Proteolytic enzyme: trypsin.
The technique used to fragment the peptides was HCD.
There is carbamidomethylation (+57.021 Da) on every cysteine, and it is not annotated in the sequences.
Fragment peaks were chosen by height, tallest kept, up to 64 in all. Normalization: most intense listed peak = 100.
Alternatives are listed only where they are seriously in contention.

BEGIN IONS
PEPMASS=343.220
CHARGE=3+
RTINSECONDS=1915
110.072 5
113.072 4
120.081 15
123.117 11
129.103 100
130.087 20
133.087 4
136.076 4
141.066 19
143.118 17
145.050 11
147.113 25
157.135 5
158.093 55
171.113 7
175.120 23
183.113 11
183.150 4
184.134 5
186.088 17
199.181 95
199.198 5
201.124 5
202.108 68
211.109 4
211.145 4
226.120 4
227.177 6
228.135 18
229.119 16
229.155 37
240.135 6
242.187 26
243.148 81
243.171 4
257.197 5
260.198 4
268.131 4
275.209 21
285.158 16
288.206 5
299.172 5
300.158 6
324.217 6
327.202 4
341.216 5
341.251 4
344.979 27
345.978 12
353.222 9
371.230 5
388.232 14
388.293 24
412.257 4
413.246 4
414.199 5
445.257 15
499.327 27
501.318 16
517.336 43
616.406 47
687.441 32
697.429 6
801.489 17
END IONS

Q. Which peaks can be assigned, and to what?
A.
- 147.113: y1+
- 275.209: y2+
- 388.293: y3+
- 517.336: y4+
- 616.406: y5+
- 687.441: y6+
- 801.489: y7+
- 227.177: b2+
- 341.216: b3+
- 412.257: b4+
- 129.103: y1-H2O+
- 130.087: y1-NH3+
- 257.197: y2-H2O+
- 499.327: y4-H2O+
- 199.181: a2+
- 285.158: int. NAV
- 299.172: int. INA
- 300.158: int. AVE
- 353.222: int. ELK-H2O
- 371.230: int. ELK
- 414.199: int. NAVE

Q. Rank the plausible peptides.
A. LINAVELKK
Confidence: 0.90
Runners-up: none in contention

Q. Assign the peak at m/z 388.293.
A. Ion: y3+. m/z: 388.293. Corresponds to the last 3 residues (LKK), charge 1+.